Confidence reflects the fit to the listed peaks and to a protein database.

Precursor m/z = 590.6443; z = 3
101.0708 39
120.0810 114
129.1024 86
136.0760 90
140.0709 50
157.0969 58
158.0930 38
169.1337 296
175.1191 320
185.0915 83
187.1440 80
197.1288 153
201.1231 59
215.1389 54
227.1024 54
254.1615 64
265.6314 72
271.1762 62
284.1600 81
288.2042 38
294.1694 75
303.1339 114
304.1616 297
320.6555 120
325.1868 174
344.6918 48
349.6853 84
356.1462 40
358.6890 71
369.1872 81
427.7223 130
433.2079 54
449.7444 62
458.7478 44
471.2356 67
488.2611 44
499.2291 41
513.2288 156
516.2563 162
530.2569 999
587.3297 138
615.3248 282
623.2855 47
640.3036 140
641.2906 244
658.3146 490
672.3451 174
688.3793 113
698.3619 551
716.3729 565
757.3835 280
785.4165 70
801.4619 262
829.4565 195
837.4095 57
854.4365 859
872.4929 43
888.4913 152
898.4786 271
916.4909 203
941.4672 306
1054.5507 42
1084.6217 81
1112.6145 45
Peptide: PRDFVTISPVQPEER
Certainty: 99%
Modifications: none
Calculated monoisotopic mass: 1768.9108 Da
Precursor mass error: +0.2 ppm
Stretches of unproven order: P1-R2
Ion assignments: 175.12 = y1; 304.16 = y2; 433.21 = y3; 530.26 = y4; 265.63 = y4++; 658.31 = y5; 757.38 = y6; 854.44 = y7; 427.72 = y7++; 941.47 = y8; 471.24 = y8++; 1054.55 = y9; 254.16 = b2; 369.19 = b3; 516.26 = b4; 615.32 = b5; 716.37 = b6; 358.69 = b6++; 829.46 = b7; 916.49 = b8; 458.75 = b8++; 1112.61 = b10; 158.09 = y1-NH3; 513.23 = y4-NH3; 640.30 = y5-H2O; 641.29 = y5-NH3; 320.66 = y5-H2O++; 837.41 = y7-NH3; 499.23 = b4-NH3; 698.36 = b6-H2O; 349.69 = b6-H2O++; 898.48 = b8-H2O; 449.74 = b8-H2O++; 488.26 = a4; 587.33 = a5; 688.38 = a6; 801.46 = a7; 888.49 = a8; 1084.62 = a10; 157.10 = int(SP-CO); 169.13 = int(PV-CO); 185.09 = int(SP); 187.14 = int(TI-CO); 197.13 = int(PV); 201.12 = int(VT); 215.14 = int(TI); 227.10 = int(PE); 284.16 = int(SPV); 325.19 = int(PVQ); 356.15 = int(PEE); 101.07 = imm(Q); 120.08 = imm(F)

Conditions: Sample details: run type: standard. Precursors were fragmented using HCD. Origin: chemical peptide synthesis.